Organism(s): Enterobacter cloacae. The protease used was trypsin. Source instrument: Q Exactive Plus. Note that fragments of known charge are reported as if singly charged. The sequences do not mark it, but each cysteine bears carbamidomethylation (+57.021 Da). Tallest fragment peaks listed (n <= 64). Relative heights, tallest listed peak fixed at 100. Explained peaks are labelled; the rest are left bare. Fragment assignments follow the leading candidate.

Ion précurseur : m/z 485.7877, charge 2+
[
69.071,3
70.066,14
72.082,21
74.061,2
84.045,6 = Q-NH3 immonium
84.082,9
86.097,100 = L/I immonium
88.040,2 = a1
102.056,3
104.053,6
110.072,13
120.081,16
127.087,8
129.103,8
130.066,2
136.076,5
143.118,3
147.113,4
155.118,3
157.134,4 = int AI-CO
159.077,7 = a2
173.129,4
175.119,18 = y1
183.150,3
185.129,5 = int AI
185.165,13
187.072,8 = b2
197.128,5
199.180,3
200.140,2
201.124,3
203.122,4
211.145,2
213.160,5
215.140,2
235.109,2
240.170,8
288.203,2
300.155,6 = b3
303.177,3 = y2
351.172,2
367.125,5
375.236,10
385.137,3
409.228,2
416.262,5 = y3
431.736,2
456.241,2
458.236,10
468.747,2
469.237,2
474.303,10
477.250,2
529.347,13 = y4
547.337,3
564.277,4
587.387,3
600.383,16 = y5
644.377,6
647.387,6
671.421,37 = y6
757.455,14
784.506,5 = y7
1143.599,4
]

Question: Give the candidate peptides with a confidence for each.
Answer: DAIAALIQR
P(correct): 99%

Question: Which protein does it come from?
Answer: Carbamate kinase (EGK68_05535, A0A3R8Z5H1), residues 170 to 178 (not unique: other genes encoding it, 3).

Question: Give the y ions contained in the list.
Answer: y1, y2, y3, y4, y5, y6 and y7.